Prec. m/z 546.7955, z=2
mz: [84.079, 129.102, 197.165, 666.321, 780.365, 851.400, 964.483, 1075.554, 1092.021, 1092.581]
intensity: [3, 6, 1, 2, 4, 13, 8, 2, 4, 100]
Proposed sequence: KLANSGFREA (prob. 0.90)
Mods: none | Molecular formula: C47H77N15O15 | Mass error: +3.7 ppm | Cleavages seen: 4 of 9 | Protein's organism: Homo sapiens | Order not shown by the fragments: S5-A10
Peak assignments: 666.321 -> y6; 780.365 -> y7; 851.400 -> y8; 964.483 -> y9; 1092.581 -> parent

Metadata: Organism: Homo sapiens. Conditions of this sample: run type: fraction series; strain: SK-N-MC expressing HLA-A*02:01; material: cells; health: Ewing sarcoma; treatment: untreated; extract: HLA class I peptides (bb7.2 immunoprecipitation); fraction: 2. Which protease was used? None; the peptides were measured undigested. Instrument of acquisition: Orbitrap Fusion.